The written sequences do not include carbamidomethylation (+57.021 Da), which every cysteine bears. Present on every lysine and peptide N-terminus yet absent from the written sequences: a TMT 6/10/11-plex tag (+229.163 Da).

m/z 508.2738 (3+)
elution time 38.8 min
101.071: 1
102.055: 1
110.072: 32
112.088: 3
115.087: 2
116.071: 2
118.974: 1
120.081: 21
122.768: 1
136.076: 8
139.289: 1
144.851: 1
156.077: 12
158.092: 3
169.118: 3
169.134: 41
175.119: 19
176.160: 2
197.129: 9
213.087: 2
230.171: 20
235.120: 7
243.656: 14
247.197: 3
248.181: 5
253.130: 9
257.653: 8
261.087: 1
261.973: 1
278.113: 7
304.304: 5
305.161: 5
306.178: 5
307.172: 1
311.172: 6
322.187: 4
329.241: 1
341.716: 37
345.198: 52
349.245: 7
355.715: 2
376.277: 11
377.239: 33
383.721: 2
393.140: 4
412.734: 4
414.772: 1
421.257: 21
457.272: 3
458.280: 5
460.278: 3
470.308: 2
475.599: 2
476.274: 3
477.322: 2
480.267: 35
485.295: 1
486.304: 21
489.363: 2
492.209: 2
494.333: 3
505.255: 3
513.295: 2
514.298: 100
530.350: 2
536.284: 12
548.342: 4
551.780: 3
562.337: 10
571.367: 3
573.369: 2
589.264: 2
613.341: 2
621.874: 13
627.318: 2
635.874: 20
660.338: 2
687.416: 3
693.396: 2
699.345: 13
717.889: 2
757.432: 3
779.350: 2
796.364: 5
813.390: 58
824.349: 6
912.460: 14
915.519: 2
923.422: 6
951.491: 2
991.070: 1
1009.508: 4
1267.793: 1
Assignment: FHPVNYDVFR
Match confidence: 0.99
Modified residues: only the fixed ones
Formula: C70[13C]4H104N17[15N]O17
Precursor mass error: +4.2 ppm
Intensity explained: 61%
Peak annotations:
175.119	y(1)
322.187	y(2)
421.257	y(3)
536.284	y(4)
699.345	y(5)
813.390	y(6)
912.460	y(7)
1009.508	y(8)
505.255	y(8)^2
377.239	b(1)
514.298	b(2)
257.653	b(2)^2
306.178	b(3)^2
355.715	b(4)^2
412.734	b(5)^2
551.780	b(7)^2
158.092	y(1)-NH3
305.161	y(2)-NH3
796.364	y(6)-NH3
349.245	a(1)
486.304	a(2)
169.134	internal PV-CO
197.129	internal PV
235.120	internal HP
278.113	internal NY
311.172	internal PVN
393.140	internal NYD
492.209	internal VNYD
589.264	internal PVNYD
110.072	immonium H
112.088	immonium R-NH3
120.081	immonium F
136.076	immonium Y
230.171	cleaved tag

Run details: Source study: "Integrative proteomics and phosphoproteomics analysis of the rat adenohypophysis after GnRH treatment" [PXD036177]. Species: Rattus norvegicus. Conditions of this sample: material: adenohypophysis; multiplexed conditions: negative control and GnRH (gonadorelin) treated. Peptides were generated by digestion with trypsin. Mass spectrometer Q Exactive HF, fragmentation HCD.